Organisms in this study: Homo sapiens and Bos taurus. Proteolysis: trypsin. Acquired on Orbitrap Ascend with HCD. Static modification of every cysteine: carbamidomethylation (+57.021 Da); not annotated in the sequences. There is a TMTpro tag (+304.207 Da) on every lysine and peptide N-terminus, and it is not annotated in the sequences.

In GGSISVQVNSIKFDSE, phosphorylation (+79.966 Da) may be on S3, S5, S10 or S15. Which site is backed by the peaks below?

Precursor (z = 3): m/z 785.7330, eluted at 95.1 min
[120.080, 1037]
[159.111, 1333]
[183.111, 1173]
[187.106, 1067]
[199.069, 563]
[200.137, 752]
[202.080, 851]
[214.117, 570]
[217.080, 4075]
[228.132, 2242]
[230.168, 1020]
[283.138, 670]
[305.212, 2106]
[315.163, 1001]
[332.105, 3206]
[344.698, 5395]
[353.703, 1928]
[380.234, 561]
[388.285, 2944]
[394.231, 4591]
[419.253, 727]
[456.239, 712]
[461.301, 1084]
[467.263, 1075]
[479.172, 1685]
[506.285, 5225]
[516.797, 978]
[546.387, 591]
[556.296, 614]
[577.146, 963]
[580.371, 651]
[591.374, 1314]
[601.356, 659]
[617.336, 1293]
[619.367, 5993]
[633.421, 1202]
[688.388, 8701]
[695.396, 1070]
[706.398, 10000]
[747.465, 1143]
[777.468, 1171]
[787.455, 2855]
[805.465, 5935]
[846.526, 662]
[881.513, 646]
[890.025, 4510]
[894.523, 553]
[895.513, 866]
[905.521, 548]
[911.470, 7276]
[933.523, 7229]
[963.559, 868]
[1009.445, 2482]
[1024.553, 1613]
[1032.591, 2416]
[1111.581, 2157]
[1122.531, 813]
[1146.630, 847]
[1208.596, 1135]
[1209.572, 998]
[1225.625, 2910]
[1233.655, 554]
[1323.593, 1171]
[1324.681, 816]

Modification site S15, peptide GGSISVQVNSIKFDS[+79.9663]E. The observation of y4 at 577.146, b12^2 at 890.025 and y5 at 1009.445 is consistent with S15 and inconsistent with S10. When tested against b5 at 706.398, b6 at 805.465 and b7 at 933.523, the placement at S15 holds and the placement at S5 does not. Modification at S15 explains b4 at 619.367, b5 at 706.398 and b7 at 933.523; modification at S3 does not.

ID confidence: 0.99
Fragment assignments: 706.398 b5; 688.388 b5-H2O; 911.470 y5-H3PO4; 933.523 b7; 619.367 b4; 805.465 b6; 506.285 b3; 890.025 b12^2; 217.080 y2-H3PO4; 332.105 y3-H3PO4; 1225.625 y8-H3PO4; 787.455 b6-H2O; 1009.445 y5; 1032.591 b8; 228.132 internal-VQ; 1111.581 y7-H3PO4; 305.212 intact tag; 479.172 y4-H3PO4; 1024.553 y6-H3PO4; 159.111 internal-SV-CO; 591.374 a4; 633.421 internal-SIK; 777.468 a6; 1323.593 y8; 747.465 internal-NSIK; 695.396 internal-KFD; 187.106 internal-SV; 120.080 immonium F; 315.163 internal-SVQ; 577.146 y4; 963.559 b13^2; 202.080 internal-NS; 1146.630 b9; 1324.681 y9-H3PO4; 1122.531 y6; 200.137 internal-VQ-CO; 419.253 b2; 456.239 y5-H3PO4^2; 601.356 b4-H2O; 580.371 internal-KF; 881.513 b12-NH3^2; 556.296 y7-H3PO4^2; 546.387 internal-IK; 214.117 internal-VN; 1233.655 b10